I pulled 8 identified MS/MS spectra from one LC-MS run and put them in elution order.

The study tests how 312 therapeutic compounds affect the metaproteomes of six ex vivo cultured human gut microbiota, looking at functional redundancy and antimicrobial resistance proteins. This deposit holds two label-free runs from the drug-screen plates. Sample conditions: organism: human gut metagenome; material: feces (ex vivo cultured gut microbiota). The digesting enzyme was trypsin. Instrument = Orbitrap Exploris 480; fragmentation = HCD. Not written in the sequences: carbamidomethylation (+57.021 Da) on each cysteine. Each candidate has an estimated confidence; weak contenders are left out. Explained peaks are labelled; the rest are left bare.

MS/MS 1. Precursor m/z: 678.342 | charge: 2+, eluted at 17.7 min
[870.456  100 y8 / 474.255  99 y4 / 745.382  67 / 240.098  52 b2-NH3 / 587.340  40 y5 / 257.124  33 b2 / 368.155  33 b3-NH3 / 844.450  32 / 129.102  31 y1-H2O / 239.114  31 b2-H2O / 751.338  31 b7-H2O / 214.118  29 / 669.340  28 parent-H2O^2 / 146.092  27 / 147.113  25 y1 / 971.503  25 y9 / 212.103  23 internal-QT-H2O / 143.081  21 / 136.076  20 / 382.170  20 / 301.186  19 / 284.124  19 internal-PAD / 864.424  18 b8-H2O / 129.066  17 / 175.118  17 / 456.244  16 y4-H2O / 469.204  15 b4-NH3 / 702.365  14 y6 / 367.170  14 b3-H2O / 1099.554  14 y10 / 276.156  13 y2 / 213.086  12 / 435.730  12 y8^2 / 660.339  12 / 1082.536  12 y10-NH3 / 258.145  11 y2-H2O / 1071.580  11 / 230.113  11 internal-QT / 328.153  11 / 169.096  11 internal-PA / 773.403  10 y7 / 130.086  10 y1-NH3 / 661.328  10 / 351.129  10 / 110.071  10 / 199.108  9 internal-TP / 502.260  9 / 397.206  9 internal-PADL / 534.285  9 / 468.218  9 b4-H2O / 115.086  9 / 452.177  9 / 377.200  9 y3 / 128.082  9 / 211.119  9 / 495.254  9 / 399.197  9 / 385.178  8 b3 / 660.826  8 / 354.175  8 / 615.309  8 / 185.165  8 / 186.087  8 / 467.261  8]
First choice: QQQTPADLPTEK
Estimated probability: 99%

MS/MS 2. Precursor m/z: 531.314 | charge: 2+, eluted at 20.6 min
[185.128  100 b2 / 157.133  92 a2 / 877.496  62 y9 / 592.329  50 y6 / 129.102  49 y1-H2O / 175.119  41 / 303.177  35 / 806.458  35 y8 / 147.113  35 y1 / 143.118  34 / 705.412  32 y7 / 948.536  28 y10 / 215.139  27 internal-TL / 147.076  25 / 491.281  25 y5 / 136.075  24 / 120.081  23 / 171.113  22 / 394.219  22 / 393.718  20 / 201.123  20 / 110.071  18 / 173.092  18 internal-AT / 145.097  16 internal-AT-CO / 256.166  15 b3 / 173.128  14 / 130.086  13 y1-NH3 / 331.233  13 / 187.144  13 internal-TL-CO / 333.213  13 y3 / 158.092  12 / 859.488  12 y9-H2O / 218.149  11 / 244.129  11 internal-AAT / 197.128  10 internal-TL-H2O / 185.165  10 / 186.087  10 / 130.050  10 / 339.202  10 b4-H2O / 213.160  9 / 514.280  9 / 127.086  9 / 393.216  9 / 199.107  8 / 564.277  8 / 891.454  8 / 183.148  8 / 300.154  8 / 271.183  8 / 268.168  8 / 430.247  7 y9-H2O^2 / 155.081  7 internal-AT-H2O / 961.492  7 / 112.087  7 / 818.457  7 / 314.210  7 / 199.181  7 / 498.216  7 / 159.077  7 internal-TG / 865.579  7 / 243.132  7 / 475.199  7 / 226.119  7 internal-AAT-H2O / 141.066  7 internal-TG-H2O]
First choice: LAATLTGTSVK
Estimated probability: 99%

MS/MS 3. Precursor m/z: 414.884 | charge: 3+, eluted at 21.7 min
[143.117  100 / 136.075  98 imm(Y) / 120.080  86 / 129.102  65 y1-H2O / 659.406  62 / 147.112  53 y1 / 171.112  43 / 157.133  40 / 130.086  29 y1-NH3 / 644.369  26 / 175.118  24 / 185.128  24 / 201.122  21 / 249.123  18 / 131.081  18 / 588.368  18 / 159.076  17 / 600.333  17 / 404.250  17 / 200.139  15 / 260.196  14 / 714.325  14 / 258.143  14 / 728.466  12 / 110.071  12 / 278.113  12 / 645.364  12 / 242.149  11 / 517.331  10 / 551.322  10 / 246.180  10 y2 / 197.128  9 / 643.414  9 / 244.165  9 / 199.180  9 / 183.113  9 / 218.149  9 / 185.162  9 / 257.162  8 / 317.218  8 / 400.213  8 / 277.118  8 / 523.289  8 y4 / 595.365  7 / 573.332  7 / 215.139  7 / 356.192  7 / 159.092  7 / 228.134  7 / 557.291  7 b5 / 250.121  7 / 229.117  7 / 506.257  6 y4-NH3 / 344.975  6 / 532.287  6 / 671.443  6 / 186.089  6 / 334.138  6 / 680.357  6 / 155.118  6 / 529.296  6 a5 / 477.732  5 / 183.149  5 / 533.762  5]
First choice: KLDEAYNYVK
Estimated probability: 90%

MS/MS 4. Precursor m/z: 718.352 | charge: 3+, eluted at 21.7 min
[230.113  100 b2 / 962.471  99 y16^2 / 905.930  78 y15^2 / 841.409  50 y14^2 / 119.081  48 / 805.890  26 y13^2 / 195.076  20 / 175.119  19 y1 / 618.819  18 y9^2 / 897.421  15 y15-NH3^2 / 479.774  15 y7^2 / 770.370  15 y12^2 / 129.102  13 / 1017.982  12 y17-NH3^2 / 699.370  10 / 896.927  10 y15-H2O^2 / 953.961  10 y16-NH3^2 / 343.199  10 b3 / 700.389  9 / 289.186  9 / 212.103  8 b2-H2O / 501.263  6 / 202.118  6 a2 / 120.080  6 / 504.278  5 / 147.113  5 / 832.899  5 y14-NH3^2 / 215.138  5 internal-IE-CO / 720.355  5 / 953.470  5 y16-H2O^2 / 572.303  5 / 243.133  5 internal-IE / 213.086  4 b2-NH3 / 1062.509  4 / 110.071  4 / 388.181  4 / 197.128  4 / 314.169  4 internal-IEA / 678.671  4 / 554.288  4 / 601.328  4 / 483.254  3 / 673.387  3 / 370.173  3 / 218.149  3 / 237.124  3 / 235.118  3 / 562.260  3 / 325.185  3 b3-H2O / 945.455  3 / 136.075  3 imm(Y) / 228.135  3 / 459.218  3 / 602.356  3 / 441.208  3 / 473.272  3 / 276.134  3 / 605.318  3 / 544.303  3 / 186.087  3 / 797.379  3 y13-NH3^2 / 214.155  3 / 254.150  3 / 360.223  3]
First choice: TQIEAATSDYDREKLQER
Estimated probability: 99%

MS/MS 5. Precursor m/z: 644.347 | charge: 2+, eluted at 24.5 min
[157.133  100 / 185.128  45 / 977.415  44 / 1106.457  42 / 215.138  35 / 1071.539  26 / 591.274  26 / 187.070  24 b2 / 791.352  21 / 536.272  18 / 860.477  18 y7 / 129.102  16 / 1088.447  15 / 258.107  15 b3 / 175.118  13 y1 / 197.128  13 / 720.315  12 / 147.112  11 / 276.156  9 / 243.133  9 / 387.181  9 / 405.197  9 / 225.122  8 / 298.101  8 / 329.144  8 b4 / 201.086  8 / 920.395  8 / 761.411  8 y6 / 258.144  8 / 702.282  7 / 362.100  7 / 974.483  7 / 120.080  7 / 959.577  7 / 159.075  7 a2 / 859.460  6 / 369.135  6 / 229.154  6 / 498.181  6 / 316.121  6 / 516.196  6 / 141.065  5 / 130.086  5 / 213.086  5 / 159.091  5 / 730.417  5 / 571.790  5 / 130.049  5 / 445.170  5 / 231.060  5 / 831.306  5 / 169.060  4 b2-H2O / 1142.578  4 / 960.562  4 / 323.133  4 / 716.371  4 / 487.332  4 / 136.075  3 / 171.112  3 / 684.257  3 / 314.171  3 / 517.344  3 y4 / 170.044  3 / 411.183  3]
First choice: ADAAVVEDITKR
Estimated probability: 90%
Likely interfering peptide: ELGEMDDAPDENEALKR, charge 3, m/z 644.63; its peaks: 243.133: b2, 487.332: y4, 730.417: y6, 859.460: y7, 974.483: y8, 1071.539: y9, 1142.578: y10

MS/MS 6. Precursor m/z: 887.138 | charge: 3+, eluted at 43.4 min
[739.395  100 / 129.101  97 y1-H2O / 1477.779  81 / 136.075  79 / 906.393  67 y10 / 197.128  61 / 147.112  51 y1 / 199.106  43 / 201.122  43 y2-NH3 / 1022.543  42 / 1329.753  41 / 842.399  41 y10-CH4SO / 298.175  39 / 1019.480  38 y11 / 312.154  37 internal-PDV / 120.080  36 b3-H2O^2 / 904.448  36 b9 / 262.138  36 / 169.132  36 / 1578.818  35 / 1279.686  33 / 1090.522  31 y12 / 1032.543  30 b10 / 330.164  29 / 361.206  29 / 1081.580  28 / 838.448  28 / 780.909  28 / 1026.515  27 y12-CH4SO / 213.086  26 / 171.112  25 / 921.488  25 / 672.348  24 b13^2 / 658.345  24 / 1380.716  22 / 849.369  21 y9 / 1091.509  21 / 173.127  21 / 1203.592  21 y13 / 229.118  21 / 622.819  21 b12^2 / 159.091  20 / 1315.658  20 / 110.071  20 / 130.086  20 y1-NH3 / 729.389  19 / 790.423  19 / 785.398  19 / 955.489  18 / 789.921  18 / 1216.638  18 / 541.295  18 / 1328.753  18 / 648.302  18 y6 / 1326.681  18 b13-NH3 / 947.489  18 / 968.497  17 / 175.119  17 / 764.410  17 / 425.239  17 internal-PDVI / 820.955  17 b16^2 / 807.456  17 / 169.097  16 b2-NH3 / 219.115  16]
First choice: KGADLANSFKPDVIIALGGGSPM[+15.9949]DAAK
Estimated probability: 90%

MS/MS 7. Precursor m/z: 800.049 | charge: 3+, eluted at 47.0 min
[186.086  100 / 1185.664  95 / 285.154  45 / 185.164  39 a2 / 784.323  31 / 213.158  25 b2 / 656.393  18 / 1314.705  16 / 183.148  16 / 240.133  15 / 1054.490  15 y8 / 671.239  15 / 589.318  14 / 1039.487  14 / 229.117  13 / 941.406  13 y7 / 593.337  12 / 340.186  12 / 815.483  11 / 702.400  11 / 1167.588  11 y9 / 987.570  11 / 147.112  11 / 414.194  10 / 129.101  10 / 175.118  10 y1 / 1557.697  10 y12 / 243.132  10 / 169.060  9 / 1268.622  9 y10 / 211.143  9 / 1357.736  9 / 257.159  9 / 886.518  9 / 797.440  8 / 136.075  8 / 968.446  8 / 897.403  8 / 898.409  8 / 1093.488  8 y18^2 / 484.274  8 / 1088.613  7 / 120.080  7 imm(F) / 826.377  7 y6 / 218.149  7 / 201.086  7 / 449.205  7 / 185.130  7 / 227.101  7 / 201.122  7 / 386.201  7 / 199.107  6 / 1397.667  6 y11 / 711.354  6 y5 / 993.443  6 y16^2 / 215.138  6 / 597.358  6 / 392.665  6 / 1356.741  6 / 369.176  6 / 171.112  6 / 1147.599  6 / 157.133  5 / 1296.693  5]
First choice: VLAEGEELCETLLDDCFTKR
Estimated probability: 99%
Likely interfering peptide: ANVEPTTALIAELEK, charge 2, m/z 799.94; its peaks: 147.112: y1, 186.086: b2, 285.154: b3, 414.194: b4, 589.318: y5, 702.400: y6, 815.483: y7, 886.518: y8, 987.570: y9, 1088.613: y10, 1185.664: y11, 1314.705: y12

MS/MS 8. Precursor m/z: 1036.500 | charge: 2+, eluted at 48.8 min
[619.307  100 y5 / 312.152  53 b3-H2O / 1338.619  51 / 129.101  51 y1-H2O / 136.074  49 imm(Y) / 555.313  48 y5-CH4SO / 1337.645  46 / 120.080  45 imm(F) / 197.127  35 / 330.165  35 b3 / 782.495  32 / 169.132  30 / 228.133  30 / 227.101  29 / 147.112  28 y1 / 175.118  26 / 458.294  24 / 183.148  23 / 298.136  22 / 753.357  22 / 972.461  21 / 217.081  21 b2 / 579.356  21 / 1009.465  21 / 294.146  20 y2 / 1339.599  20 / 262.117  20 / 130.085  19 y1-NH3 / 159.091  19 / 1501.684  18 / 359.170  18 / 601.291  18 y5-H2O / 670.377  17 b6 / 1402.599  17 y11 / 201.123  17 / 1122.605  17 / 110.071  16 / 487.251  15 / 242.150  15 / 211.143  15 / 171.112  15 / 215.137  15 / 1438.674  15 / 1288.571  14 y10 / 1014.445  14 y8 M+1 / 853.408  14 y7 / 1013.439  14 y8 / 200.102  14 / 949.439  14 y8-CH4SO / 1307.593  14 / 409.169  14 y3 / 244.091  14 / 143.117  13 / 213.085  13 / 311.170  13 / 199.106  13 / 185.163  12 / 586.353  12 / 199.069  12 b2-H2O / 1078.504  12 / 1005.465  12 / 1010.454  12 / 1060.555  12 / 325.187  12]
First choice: DTILNINFQCAYPLDM[+15.9949]K
Estimated probability: 99%